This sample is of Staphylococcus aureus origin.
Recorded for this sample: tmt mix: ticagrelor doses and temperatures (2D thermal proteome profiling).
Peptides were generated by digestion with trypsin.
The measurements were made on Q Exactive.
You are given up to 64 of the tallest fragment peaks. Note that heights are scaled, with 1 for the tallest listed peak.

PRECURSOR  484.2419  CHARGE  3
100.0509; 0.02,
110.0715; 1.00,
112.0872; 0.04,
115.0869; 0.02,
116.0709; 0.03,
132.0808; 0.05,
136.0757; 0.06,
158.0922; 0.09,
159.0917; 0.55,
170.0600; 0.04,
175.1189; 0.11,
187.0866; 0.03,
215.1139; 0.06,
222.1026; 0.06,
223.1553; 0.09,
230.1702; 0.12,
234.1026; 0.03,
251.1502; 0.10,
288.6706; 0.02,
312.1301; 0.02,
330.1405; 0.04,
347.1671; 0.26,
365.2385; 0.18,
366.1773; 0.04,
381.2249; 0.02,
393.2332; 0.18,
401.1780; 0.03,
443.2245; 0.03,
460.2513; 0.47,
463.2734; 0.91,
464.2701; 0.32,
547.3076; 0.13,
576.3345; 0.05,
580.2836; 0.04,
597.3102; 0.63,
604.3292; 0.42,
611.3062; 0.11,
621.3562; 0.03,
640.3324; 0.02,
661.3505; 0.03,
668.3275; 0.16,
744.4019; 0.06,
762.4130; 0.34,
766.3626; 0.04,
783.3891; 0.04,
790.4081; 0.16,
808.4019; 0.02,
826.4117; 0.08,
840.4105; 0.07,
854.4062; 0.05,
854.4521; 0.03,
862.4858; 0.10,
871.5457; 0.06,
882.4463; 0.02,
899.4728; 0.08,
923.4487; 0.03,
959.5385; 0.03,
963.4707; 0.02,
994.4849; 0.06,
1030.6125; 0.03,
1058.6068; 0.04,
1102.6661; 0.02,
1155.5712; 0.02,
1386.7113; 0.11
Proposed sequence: (tmt)-YAM(ox)GWHLDGR, probability 99%
Monoisotopic mass: 1449.7026 Da
Precursor mass error: +0.9 ppm
Bond coverage: 8 of 9
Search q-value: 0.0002
Measured neutral mass: 1449.704 Da
Peak annotations: {"imm(H)": 110.0715, "y5": 597.3102, "imm(W)": 159.0917, "y4": 460.2513, "b4-CH4SO": 604.3292, "b2": 464.2701, "y3": 347.1671, "a1": 365.2385, "b1": 393.2332, "b4": 668.3275, "b5-CH4SO": 790.4081, "b3-CH4SO": 547.3076, "cleaved tag": 230.1702, "b3": 611.3062, "y1": 175.1189, "internal-HL": 251.1502, "internal-HL-CO": 223.1553, "y1-NH3": 158.0922, "a5": 826.4117, "y7": 840.4105, "imm(Y)": 136.0757, "y2-NH3": 215.1139, "y9-CH4SO": 994.4849, "b5": 854.4062, "imm(R-NH3)": 112.0872, "y3-NH3": 330.1405, "internal-HLD": 366.1773, "y6": 783.3891, "y6-NH3": 766.3626, "y5-NH3": 580.2836, "y8-CH4SO": 923.4487, "y4-NH3": 443.2245, "b8-CH4SO": 1155.5712, "a4": 640.3324}